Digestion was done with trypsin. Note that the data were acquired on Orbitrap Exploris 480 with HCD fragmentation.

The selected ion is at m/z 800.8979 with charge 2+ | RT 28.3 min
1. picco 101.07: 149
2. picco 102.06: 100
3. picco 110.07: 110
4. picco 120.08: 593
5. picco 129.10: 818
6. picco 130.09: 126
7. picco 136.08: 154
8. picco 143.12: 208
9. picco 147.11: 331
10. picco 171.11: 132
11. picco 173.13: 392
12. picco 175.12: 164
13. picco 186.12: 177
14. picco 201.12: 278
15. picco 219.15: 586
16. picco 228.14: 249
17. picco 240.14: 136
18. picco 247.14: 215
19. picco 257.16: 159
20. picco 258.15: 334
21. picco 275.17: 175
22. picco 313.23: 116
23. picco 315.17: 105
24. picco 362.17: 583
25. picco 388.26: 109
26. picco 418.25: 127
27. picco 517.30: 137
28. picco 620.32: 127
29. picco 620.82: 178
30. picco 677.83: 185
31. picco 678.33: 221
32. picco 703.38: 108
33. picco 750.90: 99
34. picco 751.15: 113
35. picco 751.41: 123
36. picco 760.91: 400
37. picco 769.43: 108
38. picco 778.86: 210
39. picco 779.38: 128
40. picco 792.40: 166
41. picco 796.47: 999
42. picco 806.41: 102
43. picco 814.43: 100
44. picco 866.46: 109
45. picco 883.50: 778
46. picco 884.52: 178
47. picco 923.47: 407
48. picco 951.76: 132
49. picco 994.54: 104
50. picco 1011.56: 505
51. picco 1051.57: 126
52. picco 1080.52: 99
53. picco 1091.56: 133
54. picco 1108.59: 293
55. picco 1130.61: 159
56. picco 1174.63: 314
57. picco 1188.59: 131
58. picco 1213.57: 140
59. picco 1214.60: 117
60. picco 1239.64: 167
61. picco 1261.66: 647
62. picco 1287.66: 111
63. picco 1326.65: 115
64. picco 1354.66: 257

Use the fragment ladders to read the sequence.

The precursor ion at m/z 800.8979 carries charge 2+, so its neutral mass is 1599.781 Da.

y ions read from the C-terminal end; the starting point is water plus a proton (19.018):
y1 147.11: +128.09 = K
y2 275.17: +128.06 = Q
y3 388.26: +113.09 = L/I
y4 517.30: +129.04 = E
y5 703.38: +186.08 = W
y6 866.46: +163.08 = Y
y7 923.47: +57.01 = G
y8 1051.57: +128.10 = K
y9 1108.59: +57.02 = G
y10 1239.64: +131.05 = M
y11 1354.66: +115.02 = D
Intact peptide (MH+) less the final y ion: 246.13 = perhaps F + V (order unknown)

Series: b; read from: N-terminus; start: a proton (1.007):
b2 247.14: +246.13 = perhaps F + V (order unknown)
b3 362.17: +115.03 = D
b(n) 678.33: +316.16 = unidentified residues

So far the sequence reads (246.13 Da)DMGKGYWELQK, with masses in place of the unread parts. I and L are not distinguished.

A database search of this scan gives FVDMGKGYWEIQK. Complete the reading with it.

246.13: FV, 246.137 by calculation
Whole peptide: calculated 1599.776 Da, measured 1599.781.

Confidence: 0.99
Peak identities: {"101.07": "immonium Q", "102.06": "immonium E", "120.08": "immonium F", "129.10": "y1-H2O", "130.09": "y1-NH3", "136.08": "immonium Y", "147.11": "y1", "219.15": "a2", "247.14": "b2", "257.16": "y2-H2O", "258.15": "y2-NH3", "275.17": "y2", "362.17": "b3", "388.26": "y3", "517.30": "y4", "620.32": "y10 2+", "677.83": "y11 2+", "678.33": "b6", "703.38": "y5", "866.46": "y6", "923.47": "y7", "1051.57": "y8", "1091.56": "y9-NH3", "1108.59": "y9", "1239.64": "y10", "1326.65": "b11", "1354.66": "y11"}